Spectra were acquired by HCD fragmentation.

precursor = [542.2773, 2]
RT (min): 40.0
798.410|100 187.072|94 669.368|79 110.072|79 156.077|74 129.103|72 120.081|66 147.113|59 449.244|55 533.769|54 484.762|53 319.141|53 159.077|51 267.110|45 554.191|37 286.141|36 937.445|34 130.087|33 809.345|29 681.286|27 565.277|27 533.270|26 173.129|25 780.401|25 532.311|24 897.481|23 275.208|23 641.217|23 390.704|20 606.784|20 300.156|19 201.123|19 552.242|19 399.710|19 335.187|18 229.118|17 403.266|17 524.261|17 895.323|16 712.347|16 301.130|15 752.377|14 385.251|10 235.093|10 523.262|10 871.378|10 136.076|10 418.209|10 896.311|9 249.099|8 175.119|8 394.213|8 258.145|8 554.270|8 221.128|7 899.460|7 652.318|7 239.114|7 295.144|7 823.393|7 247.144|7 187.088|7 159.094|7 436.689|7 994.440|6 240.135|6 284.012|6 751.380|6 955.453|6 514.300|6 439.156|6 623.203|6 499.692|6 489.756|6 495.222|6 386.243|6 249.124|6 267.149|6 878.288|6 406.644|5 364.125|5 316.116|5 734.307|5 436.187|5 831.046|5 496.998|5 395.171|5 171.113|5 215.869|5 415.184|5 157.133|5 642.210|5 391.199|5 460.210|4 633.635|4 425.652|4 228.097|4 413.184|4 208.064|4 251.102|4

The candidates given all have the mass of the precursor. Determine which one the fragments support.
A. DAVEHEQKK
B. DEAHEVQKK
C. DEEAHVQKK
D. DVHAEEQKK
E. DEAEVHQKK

Which one? A, DAVEHEQKK. Ion types: b and y; matched: 18 for A, 8 for B, 7 for C, 9 for D and 8 for E.

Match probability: 0.99
Labelled peaks:
| m/z | ion |
|---|---|
| 798.410 | y6 |
| 187.072 | b2 |
| 669.368 | y5 |
| 110.072 | imm. H |
| 129.103 | y1-H2O |
| 147.113 | y1 |
| 449.244 | y7^2 |
| 484.762 | y8^2 |
| 159.077 | a2 |
| 267.110 | int EH |
| 286.141 | b3 |
| 937.445 | b8 |
| 130.087 | y1-NH3 |
| 809.345 | b7 |
| 681.286 | b6 |
| 533.270 | prec-H2O^2 |
| 780.401 | y6-H2O |
| 532.311 | y4 |
| 897.481 | y7 |
| 275.208 | y2 |
| 390.704 | y6-H2O^2 |
| 300.156 | int AVE |
| 201.123 | int VE-CO |
| 552.242 | b5 |
| 399.710 | y6^2 |
| 335.187 | y5^2 |
| 229.118 | int VE |
| 403.266 | y3 |
| 523.262 | int HEQK |
| 249.099 | int EH-H2O |
| 258.145 | a3 |
| 239.114 | int EH-CO |
| 514.300 | y4-H2O |
| 495.222 | int VEHE |
| 386.243 | y3-NH3 |
| 395.171 | int HEQ |
| 171.113 | int AV |
| 415.184 | b4 |
| 391.199 | y6-NH3^2 |